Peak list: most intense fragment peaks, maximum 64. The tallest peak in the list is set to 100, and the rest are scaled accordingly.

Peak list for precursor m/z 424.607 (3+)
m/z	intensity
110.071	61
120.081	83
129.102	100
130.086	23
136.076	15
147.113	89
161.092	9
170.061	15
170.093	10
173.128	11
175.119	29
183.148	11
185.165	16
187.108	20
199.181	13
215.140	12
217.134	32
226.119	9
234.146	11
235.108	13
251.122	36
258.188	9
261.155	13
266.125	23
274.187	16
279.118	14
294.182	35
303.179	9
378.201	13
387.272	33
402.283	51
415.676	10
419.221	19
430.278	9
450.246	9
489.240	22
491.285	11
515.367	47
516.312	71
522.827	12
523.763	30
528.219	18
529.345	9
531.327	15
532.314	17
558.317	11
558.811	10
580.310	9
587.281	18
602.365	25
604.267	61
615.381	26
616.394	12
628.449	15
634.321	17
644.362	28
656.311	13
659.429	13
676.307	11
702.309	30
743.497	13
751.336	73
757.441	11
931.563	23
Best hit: KVISTDLIVRK
Confidence: 0.99
Alternatives: none
Modifications: none | Theoretical neutral mass: 1270.7973 Da | Matched intensity: 27% | Bonds covered: 7 of 10 | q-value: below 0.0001 | Protein: Transcriptional regulator, LacI family (Celly_2428, F0RHH9) | Organism: Cellulophaga lytica
Fragment annotation:
ion	m/z
y1-18	129.102
y1	147.113
y3	402.283
y4	515.367
b6	644.362
y1-17	130.086
y8	931.563
y5	628.449
y9^2	522.827
b7	757.441
b5	529.345
y4^2	258.188

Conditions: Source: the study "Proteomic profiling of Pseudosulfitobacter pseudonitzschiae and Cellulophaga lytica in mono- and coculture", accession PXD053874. The study covers Cellulophaga lytica and Pseudosulfitobacter pseudonitzschiae. Conditions of this sample: material: cells from agar colonies; medium: RMAR agar (1.2% agar). The proteins underwent trypsin digestion. Acquisition: HCD on Orbitrap Exploris 480.